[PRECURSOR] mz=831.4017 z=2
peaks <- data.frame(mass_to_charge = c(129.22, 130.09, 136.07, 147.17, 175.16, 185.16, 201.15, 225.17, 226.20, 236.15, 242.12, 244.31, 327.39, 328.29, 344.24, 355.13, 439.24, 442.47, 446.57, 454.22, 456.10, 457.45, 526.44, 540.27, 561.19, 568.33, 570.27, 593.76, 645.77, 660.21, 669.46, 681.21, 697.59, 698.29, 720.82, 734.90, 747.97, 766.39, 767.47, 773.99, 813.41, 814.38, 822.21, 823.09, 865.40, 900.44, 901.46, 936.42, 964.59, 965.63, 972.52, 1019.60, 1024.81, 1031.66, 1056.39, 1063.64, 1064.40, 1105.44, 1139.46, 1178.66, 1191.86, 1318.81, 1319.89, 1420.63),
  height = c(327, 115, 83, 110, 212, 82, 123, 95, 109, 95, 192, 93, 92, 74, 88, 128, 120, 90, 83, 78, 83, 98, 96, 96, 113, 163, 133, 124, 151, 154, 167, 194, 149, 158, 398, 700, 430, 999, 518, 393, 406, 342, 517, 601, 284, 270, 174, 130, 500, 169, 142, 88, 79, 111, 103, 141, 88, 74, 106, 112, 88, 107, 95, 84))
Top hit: IQENNVVVPEM[Oxidation]AM[Oxidation]R (confident, 99%)
Modifications: oxidation on M11 and oxidation on M13
Elemental formula: C68H116N20O24S2
Calculated monoisotopic mass: 1660.7913 Da
Mass error: -1.5 ppm
Bonds covered: 8 of 13
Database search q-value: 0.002
Order not fixed by the main ion series: I1-Q2, E3-N5, M11-M13
Fragment ions: 175.16 = y(1), 540.27 = y(4), 669.46 = y(5), 766.39 = y(6), 865.40 = y(7), 964.59 = y(8), 1063.64 = y(9), 1420.63 = y(12), 242.12 = b(2), 698.29 = b(6), 225.17 = b(2)-NH3, 681.21 = b(6)-NH3, 1105.44 = b(10)-NH3, 822.21 = precursor-H2O^2+, 767.47 = y(6) iso1, 965.63 = y(8) iso1

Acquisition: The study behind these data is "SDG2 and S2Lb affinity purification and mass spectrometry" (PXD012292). The material is from Arabidopsis thaliana. Affinity purification-mass spectrometry was used to identify proteins interacting with the Arabidopsis histone H3K4 methyltransferase SDG2 and the COMPASS-like subunit S2Lb. Immunoprecipitates from myc-SDG2 and S2Lb-GFP expressing seedlings were compared with wild-type seedling controls across biological replicates. Digestion enzyme: trypsin. Instrument: Orbitrap Fusion. MS2 resolution: low (0.5 m/z tolerance).